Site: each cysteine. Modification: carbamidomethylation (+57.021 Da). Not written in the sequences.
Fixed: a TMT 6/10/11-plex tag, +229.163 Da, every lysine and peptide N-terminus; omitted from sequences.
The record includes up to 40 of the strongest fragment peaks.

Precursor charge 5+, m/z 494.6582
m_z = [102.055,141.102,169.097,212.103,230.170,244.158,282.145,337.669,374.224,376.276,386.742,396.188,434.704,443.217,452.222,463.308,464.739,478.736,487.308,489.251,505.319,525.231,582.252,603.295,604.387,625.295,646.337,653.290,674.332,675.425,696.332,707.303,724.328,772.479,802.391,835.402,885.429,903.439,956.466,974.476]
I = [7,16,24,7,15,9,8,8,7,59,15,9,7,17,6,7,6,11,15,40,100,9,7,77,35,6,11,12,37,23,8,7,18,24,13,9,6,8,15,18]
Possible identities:
#1 SGDNAQTAPPSNEGAAPAVEK, probability 99%
Chemical formula: C98[13C]8H171N27[15N]2O38
Theoretical neutral mass: 2468.2549 Da
Explained intensity: 82%
Bonds covered: 12 of 20
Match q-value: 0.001
Order not fixed by the main ion series: S1-G2, P9-A16
Fragment annotation: 102.055 = immonium E | 141.102 = AP-CO internal | 169.097 = AP internal | 230.170 = intact tag | 244.158 = y2-H2O++ | 282.145 = PPS internal | 374.224 = b2 | 376.276 = y1 | 386.742 = y5++ | 396.188 = PPSN internal | 487.308 = y2-H2O | 489.251 = b3 | 505.319 = y2 | 525.231 = PPSNE internal | 582.252 = PPSNEG internal | 603.295 = b4 | 604.387 = y3 | 646.337 = a5 | 674.332 = b5 | 675.425 = y4 | 772.479 = y5 | 802.391 = b6 | 885.429 = b7-H2O | 903.439 = b7 | 956.466 = b8-H2O | 974.476 = b8

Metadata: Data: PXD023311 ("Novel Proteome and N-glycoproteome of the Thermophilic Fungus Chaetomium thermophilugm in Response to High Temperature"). The sample under study is from Thermochaetoides thermophila. Recorded for this sample: strain: CGMCC 3.17990; material: mycelium; medium: CCM medium; time: 3 days growth; temperature: 30, 50 and 55 °C mixed in one TMT set; fraction: 2. Peptides were generated by digestion with trypsin. Mass spectrometer Q Exactive Plus, fragmentation HCD.